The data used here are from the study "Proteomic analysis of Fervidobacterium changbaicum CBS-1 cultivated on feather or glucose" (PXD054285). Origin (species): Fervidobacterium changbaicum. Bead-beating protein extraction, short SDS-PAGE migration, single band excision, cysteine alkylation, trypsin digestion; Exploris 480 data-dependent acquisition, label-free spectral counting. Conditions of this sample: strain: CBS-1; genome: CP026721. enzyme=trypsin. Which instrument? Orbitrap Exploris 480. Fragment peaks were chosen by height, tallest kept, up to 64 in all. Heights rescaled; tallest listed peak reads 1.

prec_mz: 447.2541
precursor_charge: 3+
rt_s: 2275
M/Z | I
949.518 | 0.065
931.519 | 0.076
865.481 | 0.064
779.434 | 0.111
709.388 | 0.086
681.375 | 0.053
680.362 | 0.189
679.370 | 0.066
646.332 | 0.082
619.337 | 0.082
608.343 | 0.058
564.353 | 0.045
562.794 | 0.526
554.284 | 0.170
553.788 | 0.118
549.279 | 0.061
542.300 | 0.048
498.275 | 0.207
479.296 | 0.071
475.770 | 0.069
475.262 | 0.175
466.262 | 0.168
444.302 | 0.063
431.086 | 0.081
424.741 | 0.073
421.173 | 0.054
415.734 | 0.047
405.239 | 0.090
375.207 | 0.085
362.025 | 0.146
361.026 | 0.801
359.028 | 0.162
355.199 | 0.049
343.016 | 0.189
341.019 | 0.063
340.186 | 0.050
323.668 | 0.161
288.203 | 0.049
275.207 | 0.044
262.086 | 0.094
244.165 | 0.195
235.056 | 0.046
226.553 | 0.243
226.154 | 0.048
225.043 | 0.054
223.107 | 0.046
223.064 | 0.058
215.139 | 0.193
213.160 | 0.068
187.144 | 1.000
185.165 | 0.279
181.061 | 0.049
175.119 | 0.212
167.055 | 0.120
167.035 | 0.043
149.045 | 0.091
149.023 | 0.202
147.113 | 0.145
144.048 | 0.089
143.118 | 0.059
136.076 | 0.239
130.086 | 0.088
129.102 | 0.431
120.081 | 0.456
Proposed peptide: HGRPSLTVTFPK
Certainty: 0.90
Could also be: none
PTMs: none | Chemical formula: C61H98N18O16 | Theoretical neutral mass: 1338.7408 Da | Precursor mass error: -0.3 ppm | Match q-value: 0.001 | Protein: Glucose-6-phosphate isomerase (pgi, A0ABX5QRV3) | Residues: 376-387 | Residues whose order the peaks leave open: H1-T7
Peak annotations:
m/z 120.081: Imm-F
m/z 129.102: y1-H2O
m/z 130.086: y1-NH3
m/z 147.113: y1
m/z 226.154: y2-H2O
m/z 244.165: y2
m/z 375.207: b7++
m/z 415.734: b8-H2O++
m/z 424.741: b8++
m/z 466.262: b9-H2O++
m/z 475.262: b9++
m/z 931.519: b9-H2O
m/z 949.518: b9
Looks chimeric with: NM(ox)VIGVTEGFKK (3+), giving b2 262.086, y2 275.207, y4 479.296, y5 608.343, y6 709.388, y8 865.481